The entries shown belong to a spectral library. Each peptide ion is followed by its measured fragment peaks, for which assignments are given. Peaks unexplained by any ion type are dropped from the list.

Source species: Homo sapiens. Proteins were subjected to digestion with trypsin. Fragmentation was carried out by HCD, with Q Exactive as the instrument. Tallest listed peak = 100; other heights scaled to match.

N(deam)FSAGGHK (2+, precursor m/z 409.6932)
110.071 | 16.4 "H immonium"
120.081 | 43.5 "F immonium"
129.102 | 13.5 "y1-18"
130.086 | 3.9 "y1-17"
131.081 | 2.5 "internal SA-28"
147.113 | 6.2 "y1"
159.076 | 2.1 "internal SA"
195.087 | 3.1 "internal GH"
235.107 | 100.0 "a2"
245.091 | 1.3 "b2-18"
252.109 | 5.1 "internal GGH"
263.102 | 12.5 "b2"
266.161 | 5.3 "y2-18"
278.645 | 2.5 "y6(2+)"
284.171 | 8.1 "y2"
323.146 | 4.3 "internal AGGH"
332.123 | 5.7 "b3-18"
341.192 | 3.8 "y3"
343.174 | 1.3 "y7-18(2+)"
350.134 | 2.4 "b3"
352.178 | 2.1 "y7(2+)"
380.204 | 2.8 "y4-18"
398.214 | 16.4 "y4"
400.688 | 1.8 "precursor-18(2+)"
469.251 | 20.3 "y5"
538.272 | 10.7 "y6-18"
556.282 | 72.0 "y6"
685.342 | 1.8 "y7-18"
703.350 | 4.2 "y7"
Chance of being right: 0.99